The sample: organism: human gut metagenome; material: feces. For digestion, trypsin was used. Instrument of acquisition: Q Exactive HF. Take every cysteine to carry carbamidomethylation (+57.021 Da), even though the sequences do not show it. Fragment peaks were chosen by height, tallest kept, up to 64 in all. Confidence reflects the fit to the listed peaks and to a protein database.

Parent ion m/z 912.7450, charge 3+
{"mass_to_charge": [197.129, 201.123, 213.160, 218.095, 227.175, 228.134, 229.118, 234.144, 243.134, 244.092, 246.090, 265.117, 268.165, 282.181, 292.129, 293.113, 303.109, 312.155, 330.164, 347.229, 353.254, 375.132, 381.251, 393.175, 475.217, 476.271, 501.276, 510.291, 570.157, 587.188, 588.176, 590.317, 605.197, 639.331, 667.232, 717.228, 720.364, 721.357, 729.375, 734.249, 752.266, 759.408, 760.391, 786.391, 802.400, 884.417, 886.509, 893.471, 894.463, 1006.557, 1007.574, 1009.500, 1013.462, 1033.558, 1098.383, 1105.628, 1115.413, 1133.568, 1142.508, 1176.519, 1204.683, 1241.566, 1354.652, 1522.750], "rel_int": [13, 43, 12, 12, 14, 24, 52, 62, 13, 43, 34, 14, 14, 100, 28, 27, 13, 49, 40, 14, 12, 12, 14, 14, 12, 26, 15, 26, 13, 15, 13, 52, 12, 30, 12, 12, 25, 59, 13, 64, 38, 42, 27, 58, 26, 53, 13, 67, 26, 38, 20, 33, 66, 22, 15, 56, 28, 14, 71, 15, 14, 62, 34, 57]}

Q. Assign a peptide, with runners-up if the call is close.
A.
- ESCNNFYEAVPAIVEEYMNEISK 99%

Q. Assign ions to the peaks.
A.
234.144 y2
268.165 int AVP
282.181 int PAI
312.155 int EIS-H2O
330.164 int EIS
347.229 y3
375.132 int MNE
381.251 int VPAI
476.271 y4
510.291 int PAIVE
587.188 b5-H2O
588.176 b5-NH3
590.317 y5
605.197 b5
639.331 int PAIVEE
721.357 y6
734.249 b6-H2O
752.266 b6
802.400 y14-H2O^2
884.417 y7
1013.462 y8
1098.383 b9-NH3
1115.413 b9
1142.508 y9
1241.566 y10
1354.652 y11
1522.750 y13

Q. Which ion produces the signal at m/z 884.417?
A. m/z 884.417 is labelled y7, which refers to the last 7 residues (YMNEISK), charge 1+.

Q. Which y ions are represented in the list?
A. y2, y3, y4, y5, y6, y7, y8, y9, y10, y11 and y13.